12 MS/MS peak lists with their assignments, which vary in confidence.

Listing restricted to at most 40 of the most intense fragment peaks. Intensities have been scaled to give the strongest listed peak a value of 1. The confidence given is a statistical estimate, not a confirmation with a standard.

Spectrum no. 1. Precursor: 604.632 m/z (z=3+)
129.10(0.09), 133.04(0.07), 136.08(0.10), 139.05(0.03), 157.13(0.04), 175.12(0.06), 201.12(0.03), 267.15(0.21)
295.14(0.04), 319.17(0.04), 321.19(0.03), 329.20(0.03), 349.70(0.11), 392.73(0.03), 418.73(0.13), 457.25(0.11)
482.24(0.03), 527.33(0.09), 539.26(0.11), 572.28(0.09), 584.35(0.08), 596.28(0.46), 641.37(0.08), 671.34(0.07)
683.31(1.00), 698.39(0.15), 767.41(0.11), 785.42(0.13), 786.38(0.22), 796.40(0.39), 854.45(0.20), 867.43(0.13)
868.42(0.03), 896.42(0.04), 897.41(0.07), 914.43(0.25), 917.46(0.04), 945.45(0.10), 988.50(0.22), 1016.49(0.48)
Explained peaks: 175.12 is y1 +R, 319.17 is y3 +GS, 482.24 is y4 +Y, 539.26 is y5 +G, 596.28 is y6 +G, 683.31 is y7 +S, 796.40 is y8 +I, 867.43 is y9 +A, 527.33 is b4, 584.35 is b5 +G, 641.37 is b6 +G, 321.19 is b6++, 698.39 is b7 +G, 349.70 is b7++, 785.42 is b8 +S, 945.45 is b9 +C(+57.02), 1016.49 is b10 +A, 767.41 is b8-H2O, 917.46 is a9, 988.50 is a10, 201.12 is int. IS, 133.04 is immonium C(cam), 136.08 is immonium Y
Proposed peptide: (+57.02)-RISIGGGSC(+57.02)AISGGYGSR, probability 70%
Observed mass: 1810.874 Da

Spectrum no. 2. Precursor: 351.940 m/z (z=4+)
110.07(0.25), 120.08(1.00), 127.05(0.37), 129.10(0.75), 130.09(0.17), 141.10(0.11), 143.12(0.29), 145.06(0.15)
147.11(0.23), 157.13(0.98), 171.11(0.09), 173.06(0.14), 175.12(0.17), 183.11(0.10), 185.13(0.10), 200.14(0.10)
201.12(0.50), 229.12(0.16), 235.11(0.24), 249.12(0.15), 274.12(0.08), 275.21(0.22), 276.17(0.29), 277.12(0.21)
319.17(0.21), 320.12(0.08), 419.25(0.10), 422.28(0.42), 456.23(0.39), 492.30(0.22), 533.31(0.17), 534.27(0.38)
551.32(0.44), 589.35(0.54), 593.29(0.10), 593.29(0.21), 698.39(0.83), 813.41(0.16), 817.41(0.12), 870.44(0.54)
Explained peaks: 175.12 is y1 +R, 319.17 is y3 +GS, 456.23 is y4 +H, 593.29 is y5 +H, 229.12 is b2 +DL, 817.41 is y7-H2O, 551.32 is b5-H2O, 201.12 is a2, 110.07 is immonium H
Proposed peptide: DLINIEIHHGSR via the M+1 peak, probability 90%
Bonds covered: 5 of 11 | Observed mass: 1403.731 Da (M+1 peak) | Order not fixed by the main ion series: D1-L2, I3-I7, G10-S11

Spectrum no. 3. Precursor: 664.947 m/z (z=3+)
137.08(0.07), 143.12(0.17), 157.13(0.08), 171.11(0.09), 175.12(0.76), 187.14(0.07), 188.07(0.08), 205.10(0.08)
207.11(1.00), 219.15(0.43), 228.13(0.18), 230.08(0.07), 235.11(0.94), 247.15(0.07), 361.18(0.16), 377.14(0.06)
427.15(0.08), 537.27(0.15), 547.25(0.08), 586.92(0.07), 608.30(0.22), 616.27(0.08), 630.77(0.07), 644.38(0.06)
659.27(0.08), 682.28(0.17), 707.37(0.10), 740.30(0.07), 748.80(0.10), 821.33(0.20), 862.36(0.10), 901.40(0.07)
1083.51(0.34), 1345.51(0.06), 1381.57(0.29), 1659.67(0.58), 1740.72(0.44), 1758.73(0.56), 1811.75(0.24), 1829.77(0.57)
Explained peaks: 175.12 is y1 +R, 361.18 is y3 +GE, 547.25 is y5 +GE, 748.80 is y13++, 1659.67 is y14 +Y, 1758.73 is y15 +V, 586.92 is y15+++, 1829.77 is y16 +A, 235.11 is b2 +YA, 616.27 is y6-H2O, 821.33 is y14-H2O++, 1740.72 is y15-H2O, 1811.75 is y16-H2O, 207.11 is a2, 659.27 is precursor-NH3+++, 143.12 is int. AV-CO, 171.11 is int. AV
Proposed peptide: YAVYDFQYSLASGEGER + a calcium ion in place of two protons (+37.947 Da) (site open), probability 40%
Observed mass: 1991.819 Da

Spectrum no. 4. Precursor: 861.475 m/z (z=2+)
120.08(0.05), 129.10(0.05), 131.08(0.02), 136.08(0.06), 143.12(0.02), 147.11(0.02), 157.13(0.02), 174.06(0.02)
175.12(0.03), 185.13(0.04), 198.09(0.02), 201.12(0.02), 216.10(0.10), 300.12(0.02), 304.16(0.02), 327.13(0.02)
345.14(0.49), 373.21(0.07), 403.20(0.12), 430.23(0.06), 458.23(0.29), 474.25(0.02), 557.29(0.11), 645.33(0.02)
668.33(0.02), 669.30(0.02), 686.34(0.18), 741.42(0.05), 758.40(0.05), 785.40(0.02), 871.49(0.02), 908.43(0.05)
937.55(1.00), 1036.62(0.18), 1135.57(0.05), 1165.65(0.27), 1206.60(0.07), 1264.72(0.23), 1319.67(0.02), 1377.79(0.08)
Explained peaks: 175.12 is y1 +R, 741.42 is y7, 937.55 is y9 +PV, 1036.62 is y10 +V, 1165.65 is y11 +E, 1264.72 is y12 +V, 216.10 is b2 +(+57.02)-TG, 345.14 is b3 +E, 458.23 is b4 +I, 557.29 is b5 +V, 686.34 is b6 +E, 198.09 is b2-H2O, 327.13 is b3-H2O, 668.33 is b6-H2O, 131.08 is a1, 430.23 is a4
Proposed peptide: (+57.02)-TGEIVEVPVGPELLGR, probability 70%
Observed mass: 1720.935 Da

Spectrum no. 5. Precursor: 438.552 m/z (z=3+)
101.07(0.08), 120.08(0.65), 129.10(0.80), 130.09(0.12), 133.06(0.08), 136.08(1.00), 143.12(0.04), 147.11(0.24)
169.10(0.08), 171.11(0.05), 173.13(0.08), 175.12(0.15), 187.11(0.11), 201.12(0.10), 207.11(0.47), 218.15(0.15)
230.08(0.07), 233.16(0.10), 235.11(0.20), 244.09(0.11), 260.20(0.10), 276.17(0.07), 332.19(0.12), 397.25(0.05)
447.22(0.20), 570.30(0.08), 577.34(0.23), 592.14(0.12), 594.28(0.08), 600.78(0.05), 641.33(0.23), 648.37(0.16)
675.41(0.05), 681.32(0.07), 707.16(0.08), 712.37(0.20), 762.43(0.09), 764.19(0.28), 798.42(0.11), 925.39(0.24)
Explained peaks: 147.11 is y1 +K, 218.15 is y2 +A, 332.19 is y3 +N, 447.22 is y4 +N(+0.98), 594.28 is y5 +F, 681.32 is y6 +S, 925.39 is y8 +DE, 600.78 is y10++ +FK, 129.10 is y1-H2O, 130.09 is y1-NH3, 201.12 is y2-NH3, 233.16 is a2, 120.08 is immonium F
Proposed peptide: LFKDESFN(+0.98)NAK, probability 90%; LFKDESFNN(+0.98)AK, probability 10%
Too few site-determining ions to place the modification firmly.
Bonds covered: 8 of 10 | Observed mass: 1312.634 Da | Order not fixed by the main ion series: F2-K3, D4-E5

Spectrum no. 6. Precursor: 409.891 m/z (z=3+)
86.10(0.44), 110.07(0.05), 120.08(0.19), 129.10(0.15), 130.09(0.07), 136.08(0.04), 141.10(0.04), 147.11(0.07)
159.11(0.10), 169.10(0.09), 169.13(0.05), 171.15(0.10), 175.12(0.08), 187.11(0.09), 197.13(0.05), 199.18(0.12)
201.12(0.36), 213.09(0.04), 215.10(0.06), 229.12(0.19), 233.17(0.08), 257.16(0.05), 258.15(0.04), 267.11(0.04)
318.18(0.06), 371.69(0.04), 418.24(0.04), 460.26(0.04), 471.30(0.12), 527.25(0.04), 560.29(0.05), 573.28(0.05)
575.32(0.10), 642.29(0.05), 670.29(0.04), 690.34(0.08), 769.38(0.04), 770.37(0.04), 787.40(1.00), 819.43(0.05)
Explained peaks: 147.11 is y1 +K, 575.32 is y4 +K(+57.02)EN, 690.34 is y5 +D, 787.40 is y6 +P, 215.10 is b2 +VD, 129.10 is y1-H2O, 130.09 is y1-NH3, 769.38 is y6-H2O, 770.37 is y6-NH3, 187.11 is a2, 201.12 is int. DI-CO, 213.09 is int. PD, 229.12 is int. DI, 527.25 is int. PDK(+57.02)E, 86.10 is immonium L/I
Proposed peptide: VDIIPDK(+57.02)ENK, probability 35%; VDIIPDKE(+57.02)NK, probability 25%
Too few site-determining ions to place the modification firmly.
Observed mass: 1226.651 Da

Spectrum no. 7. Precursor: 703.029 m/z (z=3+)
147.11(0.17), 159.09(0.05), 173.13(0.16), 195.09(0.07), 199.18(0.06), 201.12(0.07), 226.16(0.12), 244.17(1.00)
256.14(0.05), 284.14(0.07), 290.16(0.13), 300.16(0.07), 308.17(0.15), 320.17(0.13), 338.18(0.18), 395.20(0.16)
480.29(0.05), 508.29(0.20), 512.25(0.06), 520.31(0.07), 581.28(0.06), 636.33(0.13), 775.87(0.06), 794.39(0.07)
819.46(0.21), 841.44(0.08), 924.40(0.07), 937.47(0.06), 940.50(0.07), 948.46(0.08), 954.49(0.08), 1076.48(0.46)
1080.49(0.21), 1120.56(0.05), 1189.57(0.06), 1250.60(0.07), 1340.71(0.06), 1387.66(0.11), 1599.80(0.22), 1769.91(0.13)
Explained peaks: 147.11 is y1 +K, 244.17 is y2 +P, 520.31 is y4 +YL, 819.46 is y7 +ALD, 1599.80 is y14, 1769.91 is y16 +GL, 636.33 is y17+++ +H, 201.12 is b2 +SL, 338.18 is b3 +H, 395.20 is b4 +G, 508.29 is b5 +L, 1076.48 is b10, 1189.57 is b11 +L, 794.39 is b15++, 226.16 is y2-H2O, 320.17 is b3-H2O, 173.13 is a2, 480.29 is a5, 195.09 is int. HG, 300.16 is int. ALD, 308.17 is int. LHG
Proposed peptide: SLHGLPGDYNLVALDYLPK and a sodium ion in place of a proton (+21.982 Da), position not fixed by the fragments, probability 90%
Observed mass: 2106.065 Da

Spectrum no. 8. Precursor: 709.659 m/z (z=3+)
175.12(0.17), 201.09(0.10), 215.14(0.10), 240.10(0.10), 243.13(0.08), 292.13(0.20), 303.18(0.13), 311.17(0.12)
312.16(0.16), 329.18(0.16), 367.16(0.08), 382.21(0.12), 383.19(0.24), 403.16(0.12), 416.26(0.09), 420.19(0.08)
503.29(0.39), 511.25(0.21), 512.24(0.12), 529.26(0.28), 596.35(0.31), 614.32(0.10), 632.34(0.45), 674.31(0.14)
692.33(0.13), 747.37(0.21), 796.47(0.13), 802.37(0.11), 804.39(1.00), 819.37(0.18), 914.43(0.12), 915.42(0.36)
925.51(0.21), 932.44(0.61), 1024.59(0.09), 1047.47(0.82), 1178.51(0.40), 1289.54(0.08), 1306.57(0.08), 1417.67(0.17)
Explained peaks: 175.12 is y1 +R, 303.18 is y2 +Q, 416.26 is y3 +L, 503.29 is y4 +S, 632.34 is y5 +E, 747.37 is y6 +D, 804.39 is y7 +G, 932.44 is y8 +Q, 1047.47 is y9 +D, 1178.51 is y10 +M, 1306.57 is y11 +Q, 329.18 is b3 +QSL, 529.26 is b5 +AE, 692.33 is b6 +Y, 614.32 is y5-H2O, 914.43 is y8-H2O, 915.42 is y8-NH3, 1289.54 is y11-NH3, 311.17 is b3-H2O, 312.16 is b3-NH3, 382.21 is b4-H2O, 383.19 is b4-NH3, 511.25 is b5-H2O, 512.24 is b5-NH3, 674.31 is b6-H2O, 802.37 is b7-H2O, 201.09 is int. AE, 292.13 is int. YQ, 420.19 is int. YQQ
Proposed peptide: QSLAEYQQMDQGDESLQR via the M+1 peak, probability 90%
Bonds covered: 14 of 17 | Observed mass: 2125.955 Da (M+1 peak) | Order not fixed by the main ion series: Q1-L3, A4-E5

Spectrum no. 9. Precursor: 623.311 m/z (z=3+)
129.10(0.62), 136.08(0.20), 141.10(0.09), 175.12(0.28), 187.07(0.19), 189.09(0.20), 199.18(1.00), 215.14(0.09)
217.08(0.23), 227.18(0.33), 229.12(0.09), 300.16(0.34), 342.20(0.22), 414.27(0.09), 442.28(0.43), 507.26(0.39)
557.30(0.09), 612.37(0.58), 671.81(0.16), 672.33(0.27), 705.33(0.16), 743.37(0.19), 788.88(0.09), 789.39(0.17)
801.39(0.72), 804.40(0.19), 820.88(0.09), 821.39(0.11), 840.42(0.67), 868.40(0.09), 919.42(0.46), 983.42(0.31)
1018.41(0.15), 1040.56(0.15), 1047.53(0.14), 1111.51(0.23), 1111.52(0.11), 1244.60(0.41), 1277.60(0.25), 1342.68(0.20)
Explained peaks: 175.12 is y1 +R, 507.26 is y4 +FAN, 868.40 is y7 +VM(+15.99)D, 983.42 is y8 +D, 1111.52 is y9 +K, 820.88 is y14++, 227.18 is b2 +II, 342.20 is b3 +D, 705.33 is y6-CH4SO, 804.40 is y7-CH4SO, 919.42 is y8-CH4SO, 1047.53 is y9-CH4SO, 672.33 is b12-NH3++, 199.18 is a2, 300.16 is int. IDA
Proposed peptide: IIDAITEKDVM(+15.99)DFANR via the M+1 peak, probability 90%
Bonds covered: 7 of 15 | Observed mass: 1866.911 Da (M+1 peak) | Order not fixed by the main ion series: A4-E7, V10-D12, F13-N15

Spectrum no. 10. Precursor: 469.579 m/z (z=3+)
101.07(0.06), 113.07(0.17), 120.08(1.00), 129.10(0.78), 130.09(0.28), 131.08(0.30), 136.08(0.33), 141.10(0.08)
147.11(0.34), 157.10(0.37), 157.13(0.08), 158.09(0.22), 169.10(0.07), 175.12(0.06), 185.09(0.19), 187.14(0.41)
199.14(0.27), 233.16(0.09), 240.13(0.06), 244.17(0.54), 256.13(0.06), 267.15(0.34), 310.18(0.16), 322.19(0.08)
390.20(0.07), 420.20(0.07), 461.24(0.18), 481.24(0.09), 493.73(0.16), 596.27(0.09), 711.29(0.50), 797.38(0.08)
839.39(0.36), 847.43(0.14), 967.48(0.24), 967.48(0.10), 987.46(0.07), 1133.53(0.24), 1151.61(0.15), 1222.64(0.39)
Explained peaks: no ion series assigned
Proposed peptide: no confident match
Observed mass: 1405.715 Da

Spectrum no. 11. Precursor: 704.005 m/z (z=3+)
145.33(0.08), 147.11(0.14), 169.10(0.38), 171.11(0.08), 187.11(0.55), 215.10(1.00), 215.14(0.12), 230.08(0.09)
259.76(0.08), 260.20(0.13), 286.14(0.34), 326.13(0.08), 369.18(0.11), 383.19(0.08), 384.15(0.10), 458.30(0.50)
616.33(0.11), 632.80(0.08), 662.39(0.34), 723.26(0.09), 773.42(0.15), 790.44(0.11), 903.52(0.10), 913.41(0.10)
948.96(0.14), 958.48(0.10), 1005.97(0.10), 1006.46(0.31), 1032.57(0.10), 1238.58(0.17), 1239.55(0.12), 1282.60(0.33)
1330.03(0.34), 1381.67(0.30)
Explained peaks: 147.11 is y1 +K, 260.20 is y2 +I, 458.30 is y4 +PT, 662.39 is y6 +GF, 790.44 is y7 +Q, 1032.57 is y9 +EI, 1282.60 is y11 +PD(+37.95), 1381.67 is y12 +V, 1005.97 is y18++, 215.10 is b2 +VD, 286.14 is b3 +A, 773.42 is y7-NH3, 632.80 is y11-H2O++, 369.18 is b4-H2O, 187.11 is a2, 215.14 is int. TL, 230.08 is int. ND
Proposed peptide: VDATLNDVPDEIQGFPTIK with a calcium ion in place of two protons (+37.947 Da); the site is not settled, probability 90%
Observed mass: 2108.993 Da

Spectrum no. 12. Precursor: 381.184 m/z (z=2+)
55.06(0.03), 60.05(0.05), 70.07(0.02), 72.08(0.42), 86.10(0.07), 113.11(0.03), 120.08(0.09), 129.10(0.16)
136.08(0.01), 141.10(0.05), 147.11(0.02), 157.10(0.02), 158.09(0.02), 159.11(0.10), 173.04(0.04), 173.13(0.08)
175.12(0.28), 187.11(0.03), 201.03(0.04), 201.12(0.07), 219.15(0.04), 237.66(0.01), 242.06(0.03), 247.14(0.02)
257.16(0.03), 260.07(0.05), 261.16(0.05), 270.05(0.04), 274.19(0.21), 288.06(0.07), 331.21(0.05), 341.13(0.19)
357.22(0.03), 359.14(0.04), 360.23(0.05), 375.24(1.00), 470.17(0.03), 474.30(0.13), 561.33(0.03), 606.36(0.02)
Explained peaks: 175.12 is y1 +R, 274.19 is y2 +V, 375.24 is y3 +T, 474.30 is y4 +V, 237.66 is y4++, 561.33 is y5 +S, 201.03 is b2 +C(+39.99)G, 288.06 is b3 +S, 158.09 is y1-NH3, 257.16 is y2-NH3, 357.22 is y3-H2O, 270.05 is b3-H2O, 470.17 is b5-H2O, 173.04 is a2, 260.07 is a3, 159.11 is int. SV-CO, 173.13 is int. VT-CO, 187.11 is int. SV, 201.12 is int. VT, 60.05 is immonium S, 72.08 is immonium V
Proposed peptide: C(+39.99)GSVTVR, probability 75%
Observed mass: 760.353 Da

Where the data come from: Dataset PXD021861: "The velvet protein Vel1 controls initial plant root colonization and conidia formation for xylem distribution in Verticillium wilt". Organism: Verticillium dahliae JR2. Proteins were cut into peptides with trypsin. MS used: Q Exactive HF. Fragments with a clear isotope pattern were recalculated as singly charged ions.